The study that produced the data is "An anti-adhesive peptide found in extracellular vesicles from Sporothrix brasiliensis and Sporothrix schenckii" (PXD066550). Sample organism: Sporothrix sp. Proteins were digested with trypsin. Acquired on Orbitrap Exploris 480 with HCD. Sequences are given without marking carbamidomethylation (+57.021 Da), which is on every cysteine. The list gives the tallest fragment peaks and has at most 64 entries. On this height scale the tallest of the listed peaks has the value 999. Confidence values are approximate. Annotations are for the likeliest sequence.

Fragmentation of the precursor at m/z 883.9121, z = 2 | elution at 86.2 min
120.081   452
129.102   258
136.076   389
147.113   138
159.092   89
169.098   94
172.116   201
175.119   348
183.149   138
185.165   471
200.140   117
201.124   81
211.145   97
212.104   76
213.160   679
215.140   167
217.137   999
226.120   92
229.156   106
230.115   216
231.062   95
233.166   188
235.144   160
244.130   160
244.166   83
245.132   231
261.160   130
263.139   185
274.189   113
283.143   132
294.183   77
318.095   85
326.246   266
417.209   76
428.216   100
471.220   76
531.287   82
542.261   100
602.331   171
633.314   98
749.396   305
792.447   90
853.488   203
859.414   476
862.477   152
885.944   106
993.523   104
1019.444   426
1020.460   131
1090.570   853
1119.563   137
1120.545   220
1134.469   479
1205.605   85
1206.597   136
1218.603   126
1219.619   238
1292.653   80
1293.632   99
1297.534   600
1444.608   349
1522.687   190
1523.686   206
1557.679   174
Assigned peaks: 175.119 (y1) | 274.189 (y2) | 531.287 (y4) | 602.331 (y5) | 749.396 (y6) | 862.477 (y7) | 993.523 (y8) | 1090.570 (y9) | 1205.605 (y10) | 1292.653 (y11) | 1522.687 (y13) | 245.132 (b2) | 217.137 (a2) | 318.095 (internal-DDS) | 428.216 (internal-AQEV) | 120.081 (imm. F) | 1523.686 (y13 isotope)
Proposed peptide: MIDDSDPMLFAQEVR
Certainty: near certain, 99%
Modifications: none | Calculated mass: 1765.8015 Da | Mass error: +4.6 ppm | Matched intensity: 33% | Bond coverage: 11 of 14 | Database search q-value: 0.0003 | Order taken from the database: M1-I2, Q12-E13